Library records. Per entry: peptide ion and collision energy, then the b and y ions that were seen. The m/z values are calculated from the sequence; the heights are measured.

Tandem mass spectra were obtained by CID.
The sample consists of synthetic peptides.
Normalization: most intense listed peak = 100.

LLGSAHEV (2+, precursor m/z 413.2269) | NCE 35
118.086 1 y1
227.175 32 b2
228.116 3 y4^2
247.129 1 y2
284.197 2 b3
290.166 1 b6^2
300.143 1 y6^2
354.687 2 b7^2
356.685 1 y7^2
371.229 1 b4
384.188 1 y3
442.266 1 b5
455.225 2 y4
542.257 2 y5
579.325 1 b6
599.278 100 y6
708.367 1 b7
712.362 4 y7

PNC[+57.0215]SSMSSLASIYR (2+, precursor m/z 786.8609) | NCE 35
338.182 22 y2
372.134 18 b3
405.229 4 y7^2
451.266 13 y3
459.166 15 b4
514.266 2 y9^2
538.298 57 y4
546.198 13 b5
557.782 2 y10^2
601.298 10 y11^2
609.336 63 y5
677.238 16 b6
681.313 15 y12^2
722.420 51 y6
738.334 2 y13^2
764.270 26 b7
809.452 49 y7
851.302 9 b8
896.484 100 y8
964.386 9 b9
1027.524 82 y9
1035.423 13 b10
1114.556 53 y10
1122.455 7 b11
1201.588 43 y11
1235.539 5 b12
1361.619 46 y12
1398.603 11 b13
1475.662 3 y13

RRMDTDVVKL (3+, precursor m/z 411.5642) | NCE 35
132.102 5 y1
157.108 1 b2^2
180.136 1 y3^2
260.197 9 y2
280.142 41 b4^2
287.184 1 y5^2
313.210 1 b2
330.666 1 b5^2
359.265 2 y3
388.179 53 b6^2
395.221 1 y7^2
437.714 41 b7^2
444.250 1 b3
458.334 4 y4
487.248 100 b8^2
551.295 55 b9^2
559.277 3 b4
573.361 1 y5
660.325 1 b5
674.408 6 y6
775.352 1 b6
789.435 1 y7
874.420 1 b7
920.476 1 y8
973.488 1 b8

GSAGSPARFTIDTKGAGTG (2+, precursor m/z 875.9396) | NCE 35
273.119 1 b4
305.146 1 y4
360.151 1 b5
362.167 3 y5
410.214 1 y9^2
416.209 2 b9^2
457.204 1 b6
490.262 7 y6
523.275 1 b11^2
528.241 1 b7
534.272 1 y11^2
591.310 49 y7
612.323 1 y12^2
631.312 5 b13^2
647.841 1 y13^2
684.342 6 b8
695.360 3 b14^2
696.367 8 y14^2
706.337 10 y8
723.870 16 b15^2
739.884 3 y15^2
759.389 28 b16^2
768.394 6 y16^2
787.900 5 b17^2
803.913 6 y17^2
819.421 5 y9
831.411 11 b9
838.424 12 b18^2
847.429 3 y18^2
920.468 1 y10
932.458 9 b10
1045.542 30 b11
1067.537 3 y11
1160.569 100 b12
1223.638 1 y12
1261.617 20 b13
1294.675 1 y13
1389.712 15 b14
1391.728 5 y14
1446.734 1 b15
1478.760 1 y15
1517.771 1 b16
1535.781 1 y16

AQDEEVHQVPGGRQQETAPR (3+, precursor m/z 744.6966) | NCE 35
272.172 3 y2
287.153 1 y5^2
315.130 6 b3
343.209 2 y3
351.182 1 y6^2
405.175 1 b7^2
415.212 1 y7^2
444.173 29 b4
444.257 29 y4
469.204 2 b8^2
493.262 2 y8^2
521.773 5 y9^2
550.284 7 y10^2
567.265 1 b10^2
573.215 9 b5
573.299 9 y5
595.775 1 b11^2
624.286 1 b12^2
648.344 57 y12^2
672.284 11 b6
701.358 4 y6
702.337 5 b13^2
712.374 68 y13^2
766.366 2 b14^2
809.342 23 b7
829.416 7 y7
830.437 100 y15^2
937.401 33 b8
980.959 6 b18^2
985.517 1 y8
1029.485 1 b19^2
1036.469 63 b9
1042.539 1 y9
1081.023 1 y19^2
1099.560 1 y10
1133.522 1 b10
1190.544 1 b11
1196.613 1 y11
1247.565 1 b12
1295.682 1 y12
1403.666 1 b13
1531.725 1 b14
1560.799 1 y14

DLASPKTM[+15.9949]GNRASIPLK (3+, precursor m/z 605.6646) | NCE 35
229.118 21 b2
260.197 3 y2
279.186 1 y5^2
300.155 14 b3
357.195 23 b7^2
357.250 23 y3
387.187 10 b4
392.756 1 y7^2
430.713 1 b8^2
449.777 1 y8^2
459.223 1 b9^2
470.334 4 y4
478.288 3 y9^2
516.245 1 b10^2
551.805 2 y10^2
557.366 2 y5
594.296 26 b11^2
612.335 1 b6
628.403 3 y6
629.814 4 b12^2
666.377 4 y12^2
673.330 6 b13^2
713.383 2 b7
714.903 100 y13^2
729.872 47 b14^2
758.419 60 y14^2
778.398 6 b15^2
793.938 76 y15^2
834.941 64 b16^2
850.480 1 y16^2
860.418 1 b8
898.547 1 y8
917.440 1 b9
955.568 1 y9
1031.483 1 b10
1102.604 1 y10
1187.584 1 b11
1203.651 1 y11
1258.621 1 b12
1345.653 1 b13
1458.737 1 b14

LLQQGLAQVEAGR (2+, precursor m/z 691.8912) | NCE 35
227.175 5 b2
232.140 12 y2
303.178 25 y3
355.234 16 b3
365.696 1 y7^2
422.238 1 y8^2
432.220 56 y4
450.749 1 y9^2
483.293 16 b4
514.778 2 y10^2
531.289 42 y5
540.314 13 b5
578.807 82 y11^2
635.349 15 y12^2
653.398 36 b6
659.347 54 y6
724.435 21 b7
730.384 100 y7
843.468 26 y8
852.494 21 b8
900.490 79 y9
951.562 36 b9
1028.548 61 y10
1080.605 25 b10
1151.642 18 b11
1156.607 10 y11
1208.663 4 b12
1269.691 1 y12